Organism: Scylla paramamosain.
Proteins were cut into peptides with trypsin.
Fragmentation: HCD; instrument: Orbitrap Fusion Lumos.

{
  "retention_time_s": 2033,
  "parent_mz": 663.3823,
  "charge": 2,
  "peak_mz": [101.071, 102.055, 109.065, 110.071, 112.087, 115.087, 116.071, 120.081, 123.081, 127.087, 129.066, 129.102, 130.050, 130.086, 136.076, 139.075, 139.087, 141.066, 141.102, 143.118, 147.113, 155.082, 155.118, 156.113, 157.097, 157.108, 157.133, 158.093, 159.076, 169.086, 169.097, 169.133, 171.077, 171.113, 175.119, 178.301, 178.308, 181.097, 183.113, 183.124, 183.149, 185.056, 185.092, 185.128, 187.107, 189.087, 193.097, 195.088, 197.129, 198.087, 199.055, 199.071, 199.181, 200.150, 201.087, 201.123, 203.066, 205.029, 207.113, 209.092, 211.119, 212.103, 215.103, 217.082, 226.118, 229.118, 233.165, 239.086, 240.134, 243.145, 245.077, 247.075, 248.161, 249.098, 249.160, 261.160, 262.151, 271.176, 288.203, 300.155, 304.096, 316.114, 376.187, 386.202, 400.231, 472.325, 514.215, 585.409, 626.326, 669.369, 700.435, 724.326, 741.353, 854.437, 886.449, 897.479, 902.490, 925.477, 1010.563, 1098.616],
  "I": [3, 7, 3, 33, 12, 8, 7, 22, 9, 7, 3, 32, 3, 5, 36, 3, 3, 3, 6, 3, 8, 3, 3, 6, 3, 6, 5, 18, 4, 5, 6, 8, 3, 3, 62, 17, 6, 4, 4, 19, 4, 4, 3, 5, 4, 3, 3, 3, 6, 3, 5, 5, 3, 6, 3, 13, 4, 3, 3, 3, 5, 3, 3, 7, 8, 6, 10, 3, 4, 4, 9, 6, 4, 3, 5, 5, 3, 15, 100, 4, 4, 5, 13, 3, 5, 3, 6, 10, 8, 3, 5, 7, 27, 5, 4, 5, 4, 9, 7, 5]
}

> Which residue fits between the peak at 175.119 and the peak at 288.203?
The observed gap, 113.084, agrees with the residue mass of leucine or isoleucine (L/I), 113.084.

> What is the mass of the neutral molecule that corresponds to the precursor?
Using (m/z − 1.00728) × 2, the mass is 1324.750 Da.

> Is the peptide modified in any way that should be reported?
No, none.

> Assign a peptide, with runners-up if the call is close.
RAPVSDDIALIR [0.99]

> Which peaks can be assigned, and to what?
* 175.12 = y1
* 288.20 = y2
* 472.33 = y4
* 585.41 = y5
* 700.44 = y6
* 902.49 = y8
* 1098.62 = y10
* 626.33 = b6
* 741.35 = b7
* 854.44 = b8
* 925.48 = b9
* 157.11 = y1-H2O
* 158.09 = y1-NH3
* 271.18 = y2-NH3
* 211.12 = b2-NH3
* 724.33 = b7-NH3
* 200.15 = a2
* 897.48 = a9
* 300.16 = int. DIA
* 514.22 = int. PVSDD
* 112.09 = immonium R-NH3

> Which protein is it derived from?
Peptidase S1 domain-containing protein (O3P69_010793, A0AAW0TF66), residues 704 to 715 (other genes whose proteins hold it: 1).

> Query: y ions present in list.
y1, y2, y4, y5, y6, y8 and y10.

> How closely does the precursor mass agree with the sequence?
The calculated m/z comes out at 663.3804, for an error of +2.8 ppm.

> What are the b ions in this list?
b6, b7, b8 and b9.